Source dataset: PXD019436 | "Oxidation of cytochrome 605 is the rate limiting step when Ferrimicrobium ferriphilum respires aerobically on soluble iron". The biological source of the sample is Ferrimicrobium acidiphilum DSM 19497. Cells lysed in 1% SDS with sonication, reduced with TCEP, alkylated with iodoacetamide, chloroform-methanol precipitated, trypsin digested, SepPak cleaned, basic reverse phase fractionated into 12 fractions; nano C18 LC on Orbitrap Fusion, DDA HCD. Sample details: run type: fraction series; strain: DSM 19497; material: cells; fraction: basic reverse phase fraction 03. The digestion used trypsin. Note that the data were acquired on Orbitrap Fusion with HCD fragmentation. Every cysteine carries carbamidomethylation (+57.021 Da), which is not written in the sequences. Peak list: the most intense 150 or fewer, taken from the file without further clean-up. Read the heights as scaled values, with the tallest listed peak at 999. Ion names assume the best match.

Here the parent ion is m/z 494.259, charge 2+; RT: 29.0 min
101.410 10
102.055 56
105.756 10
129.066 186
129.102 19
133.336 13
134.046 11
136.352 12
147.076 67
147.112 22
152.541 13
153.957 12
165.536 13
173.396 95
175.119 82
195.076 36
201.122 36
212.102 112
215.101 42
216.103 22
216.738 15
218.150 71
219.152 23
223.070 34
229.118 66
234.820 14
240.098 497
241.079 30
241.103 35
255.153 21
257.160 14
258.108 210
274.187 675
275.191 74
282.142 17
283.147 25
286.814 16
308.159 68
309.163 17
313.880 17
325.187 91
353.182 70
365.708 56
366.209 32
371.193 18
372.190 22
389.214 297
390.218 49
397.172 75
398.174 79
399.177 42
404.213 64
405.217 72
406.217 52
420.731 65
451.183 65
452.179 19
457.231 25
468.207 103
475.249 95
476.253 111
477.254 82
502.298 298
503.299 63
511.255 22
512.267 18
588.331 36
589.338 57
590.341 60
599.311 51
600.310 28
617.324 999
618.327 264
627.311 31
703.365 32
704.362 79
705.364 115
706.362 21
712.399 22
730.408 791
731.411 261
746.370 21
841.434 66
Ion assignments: y_1 +R at 175.12 | y_2 +V at 274.19 | y_3 +D at 389.21 | y_4 +L at 502.30 | y_5 +D at 617.32 | y_6 +I at 730.41 | y_6^2 at 365.71 | b_2 +EQ at 258.11 | b_3 +I at 371.19 | y_2-17 at 257.16 | y_3-17 at 372.19 | y_6-18 at 712.40 | y_7-17 at 841.43 | y_7-18^2 at 420.73 | b_2-18 at 240.10 | b_2-17 at 241.08 | b_3-18 at 353.18 | b_4-18 at 468.21 | a_1 at 102.06 | internal ID-28 at 201.12 | internal DV at 215.10 | internal ID at 229.12 | internal IDLD at 457.23 | b_2-18 isotope at 241.10 | y_2 isotope at 275.19 | y_6^2 isotope at 366.21 | y_3 isotope at 390.22 | y_4 isotope at 503.30 | y_5 isotope at 618.33 | y_6 isotope at 731.41
Candidate peptides:
1. EQIDLDVR, probability 0.99
Formula: C41H70N12O16
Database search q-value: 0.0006
Taxon: Ferrimicrobium acidiphilum
Measured neutral mass: 986.503 Da